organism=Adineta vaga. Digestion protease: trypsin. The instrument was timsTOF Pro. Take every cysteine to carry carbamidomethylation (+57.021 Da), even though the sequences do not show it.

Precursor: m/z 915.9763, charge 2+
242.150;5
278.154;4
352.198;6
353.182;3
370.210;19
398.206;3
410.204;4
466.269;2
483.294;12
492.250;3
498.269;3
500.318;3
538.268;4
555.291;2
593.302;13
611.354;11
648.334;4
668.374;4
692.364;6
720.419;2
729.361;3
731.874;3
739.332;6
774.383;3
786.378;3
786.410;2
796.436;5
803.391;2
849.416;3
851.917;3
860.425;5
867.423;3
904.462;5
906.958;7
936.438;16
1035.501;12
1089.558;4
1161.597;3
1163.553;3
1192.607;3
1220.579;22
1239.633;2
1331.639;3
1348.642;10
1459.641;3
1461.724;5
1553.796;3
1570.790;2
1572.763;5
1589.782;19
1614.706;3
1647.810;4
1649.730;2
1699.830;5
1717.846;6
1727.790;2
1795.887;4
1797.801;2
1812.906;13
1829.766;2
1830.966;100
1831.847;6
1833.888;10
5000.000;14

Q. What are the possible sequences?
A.
* IQQLQGQVDDVTEVMK - 90%

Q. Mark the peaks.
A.
m/z 1220.579: y11
m/z 1589.782: y14
m/z 370.210: b3
m/z 936.438: y8
m/z 483.294: b4
m/z 1035.501: y9
m/z 611.354: b5
m/z 1348.642: y12
m/z 906.958: p-18(2+)
m/z 352.198: b3-18
m/z 1717.846: y15
m/z 1572.763: y14-17
m/z 1461.724: y13
m/z 796.436: b7
m/z 1699.830: y15-18
m/z 242.150: b2
m/z 668.374: b6
m/z 278.154: y2
m/z 1553.796: b14
m/z 498.269: int(QQLQ)
m/z 1163.553: y10
m/z 353.182: b3-17
m/z 466.269: b4-17
m/z 803.391: y7-18

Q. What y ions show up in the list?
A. y2, y8, y9, y10, y11, y12, y13, y14 and y15.

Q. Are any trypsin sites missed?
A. None were missed.

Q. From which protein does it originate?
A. V-SNARE coiled-coil homology domain-containing protein (EDS130_LOCUS9239, A0A813YWI7, Adineta ricciae), residues 35 to 50 (other genes whose proteins hold it: 1).